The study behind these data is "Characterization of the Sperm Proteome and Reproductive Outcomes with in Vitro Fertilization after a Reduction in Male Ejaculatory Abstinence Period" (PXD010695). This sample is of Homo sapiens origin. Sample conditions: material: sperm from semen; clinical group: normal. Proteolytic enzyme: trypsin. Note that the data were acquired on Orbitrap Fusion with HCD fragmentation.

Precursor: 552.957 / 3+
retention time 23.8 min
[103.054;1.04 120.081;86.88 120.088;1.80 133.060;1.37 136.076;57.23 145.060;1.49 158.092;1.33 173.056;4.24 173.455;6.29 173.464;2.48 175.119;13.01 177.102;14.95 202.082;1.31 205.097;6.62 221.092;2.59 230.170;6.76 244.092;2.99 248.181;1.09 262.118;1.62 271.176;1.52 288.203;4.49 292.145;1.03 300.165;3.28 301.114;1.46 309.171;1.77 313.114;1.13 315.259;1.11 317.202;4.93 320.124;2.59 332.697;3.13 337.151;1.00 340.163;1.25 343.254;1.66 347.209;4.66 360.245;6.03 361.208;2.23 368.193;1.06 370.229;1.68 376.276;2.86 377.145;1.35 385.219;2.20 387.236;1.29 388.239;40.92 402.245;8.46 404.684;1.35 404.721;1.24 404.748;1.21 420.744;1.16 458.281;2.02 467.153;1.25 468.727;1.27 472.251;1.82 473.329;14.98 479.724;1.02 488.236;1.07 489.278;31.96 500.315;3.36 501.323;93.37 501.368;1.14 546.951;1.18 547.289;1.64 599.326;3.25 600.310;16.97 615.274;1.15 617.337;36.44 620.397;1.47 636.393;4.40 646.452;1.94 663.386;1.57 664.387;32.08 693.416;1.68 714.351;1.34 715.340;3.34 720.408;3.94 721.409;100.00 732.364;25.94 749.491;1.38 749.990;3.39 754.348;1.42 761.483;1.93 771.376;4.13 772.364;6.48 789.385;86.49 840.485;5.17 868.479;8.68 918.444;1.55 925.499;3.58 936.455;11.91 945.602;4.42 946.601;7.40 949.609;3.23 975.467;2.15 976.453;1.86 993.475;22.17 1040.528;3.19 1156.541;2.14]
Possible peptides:
#1 (tmt)-SAIYGFGDQSNLR, 99%
Mods: a TMT 6/10/11-plex tag on the N-terminus; Chemical formula: C70[13C]4H114N19[15N]O23; Calculated mass: 1655.8470 Da; Intensity explained: 91%; Backbone bonds with an ion: 12 of 12; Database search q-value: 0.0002; Species: Homo sapiens; Order not shown by the fragments: none
What each peak is: 175.119 is y1, 288.203 is y2, 402.245 is y3, 489.278 is y4, 617.337 is y5, 309.171 is y5^2, 732.364 is y6, 789.385 is y7, 936.455 is y8, 468.727 is y8^2, 993.475 is y9, 1156.541 is y10, 317.202 is b1, 388.239 is b2, 501.323 is b3, 664.387 is b4, 721.409 is b5, 868.479 is b6, 925.499 is b7, 1040.528 is b8, 158.092 is y1-NH3, 271.176 is y2-NH3, 385.219 is y3-NH3, 472.251 is y4-NH3, 599.326 is y5-H2O, 600.310 is y5-NH3, 300.165 is y5-H2O^2, 714.351 is y6-H2O, 715.340 is y6-NH3, 771.376 is y7-H2O, 772.364 is y7-NH3, 918.444 is y8-H2O, 975.467 is y9-H2O, 976.453 is y9-NH3, 488.236 is y9-H2O^2, 370.229 is b2-H2O, 360.245 is a2, 473.329 is a3, 636.393 is a4, 693.416 is a5, 840.485 is a6, 546.951 is prec-H2O^3, 145.060 is int(GD-CO), 173.056 is int(GD), 177.102 is int(GF-CO), 202.082 is int(SN), 205.097 is int(GF), 221.092 is int(YG), 244.092 is int(DQ), 262.118 is int(GFG), 301.114 is int(GDQ), 320.124 is int(FGD), 377.145 is int(GFGD), 120.081 is imm(F), 136.076 is imm(Y), 230.170 is whole tag, 547.289 is prec-H2O^3 iso1